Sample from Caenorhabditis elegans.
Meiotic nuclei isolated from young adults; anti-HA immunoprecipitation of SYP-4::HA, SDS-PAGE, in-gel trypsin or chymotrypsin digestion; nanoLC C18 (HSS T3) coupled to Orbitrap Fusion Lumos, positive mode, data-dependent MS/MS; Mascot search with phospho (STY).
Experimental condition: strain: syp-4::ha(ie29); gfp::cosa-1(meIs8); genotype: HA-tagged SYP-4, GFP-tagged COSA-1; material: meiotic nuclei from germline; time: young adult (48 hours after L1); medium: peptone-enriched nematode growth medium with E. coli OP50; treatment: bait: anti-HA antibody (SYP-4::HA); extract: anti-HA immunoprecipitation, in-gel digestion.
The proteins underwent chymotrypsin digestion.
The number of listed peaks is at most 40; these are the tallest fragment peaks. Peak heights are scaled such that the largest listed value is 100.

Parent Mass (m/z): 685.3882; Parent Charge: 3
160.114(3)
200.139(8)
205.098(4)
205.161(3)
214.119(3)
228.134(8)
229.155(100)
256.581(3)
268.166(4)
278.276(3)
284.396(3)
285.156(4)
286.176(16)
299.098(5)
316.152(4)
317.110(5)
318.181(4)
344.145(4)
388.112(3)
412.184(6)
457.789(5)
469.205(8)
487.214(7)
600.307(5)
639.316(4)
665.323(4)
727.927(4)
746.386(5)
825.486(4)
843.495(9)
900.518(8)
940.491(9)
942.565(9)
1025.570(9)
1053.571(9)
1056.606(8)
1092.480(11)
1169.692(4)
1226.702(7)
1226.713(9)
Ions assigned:
- 200.139: internal-NI-CO
- 214.119: internal-VN
- 228.134: internal-NI
- 229.155: y2
- 268.166: y3-H2O
- 285.156: internal-NIG
- 286.176: y3
- 316.152: internal-TDV
- 317.110: internal-GGSD
- 825.486: b8-H2O
- 843.495: b8
- 942.565: b9
- 1056.606: b10
- 1169.692: b11
- 1226.713: b12
Best candidate: TGKKITDVVNIGIGGSDLGPL [good]
Mods: none
Chemical formula: C90H156N24O30
Monoisotopic mass: 2053.1419 Da
Bonds covered: 7 of 20
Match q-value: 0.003
Measured neutral mass: 2053.143 Da
Residues the ladder does not order: T1-V8, I13-L18, P20-L21